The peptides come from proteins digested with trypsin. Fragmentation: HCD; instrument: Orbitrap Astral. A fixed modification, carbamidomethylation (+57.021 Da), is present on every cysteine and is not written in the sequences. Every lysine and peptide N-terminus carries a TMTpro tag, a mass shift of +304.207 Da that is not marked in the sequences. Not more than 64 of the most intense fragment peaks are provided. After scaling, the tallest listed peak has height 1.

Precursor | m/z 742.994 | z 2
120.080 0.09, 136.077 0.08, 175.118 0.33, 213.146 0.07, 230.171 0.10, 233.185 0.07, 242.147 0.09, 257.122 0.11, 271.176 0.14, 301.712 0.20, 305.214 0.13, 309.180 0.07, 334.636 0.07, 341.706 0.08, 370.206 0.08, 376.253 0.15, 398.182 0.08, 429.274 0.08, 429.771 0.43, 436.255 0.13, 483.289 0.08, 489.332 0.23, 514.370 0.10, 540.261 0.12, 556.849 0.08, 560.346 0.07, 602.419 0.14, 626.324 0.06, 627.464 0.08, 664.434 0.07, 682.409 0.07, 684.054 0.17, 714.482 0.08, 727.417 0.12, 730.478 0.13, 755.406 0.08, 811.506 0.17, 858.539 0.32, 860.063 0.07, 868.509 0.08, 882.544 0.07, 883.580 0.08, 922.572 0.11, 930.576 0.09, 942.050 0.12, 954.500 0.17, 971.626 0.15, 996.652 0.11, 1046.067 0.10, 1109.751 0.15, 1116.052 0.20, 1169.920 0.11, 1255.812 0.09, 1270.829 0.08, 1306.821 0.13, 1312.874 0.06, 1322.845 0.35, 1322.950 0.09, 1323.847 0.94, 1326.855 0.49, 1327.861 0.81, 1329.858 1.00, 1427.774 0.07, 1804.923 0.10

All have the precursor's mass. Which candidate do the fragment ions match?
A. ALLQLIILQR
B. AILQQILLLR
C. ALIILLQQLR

B
Matched b and y ions by option: 8 for A, 12 for B and 7 for C.

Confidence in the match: 0.99
Assigned peaks: y1 +R at 175.118, y4 +LLL at 514.370, y5 +I at 627.464, y7 +QQ at 883.580, y8 +L at 996.652, y9 +I at 1109.751, b1 +A at 376.253, b2 +I at 489.332, b3 +L at 602.419, b4 +Q at 730.478, b5 +Q at 858.539, b6 +I at 971.626, y2-17 at 271.176, tag ion at 305.214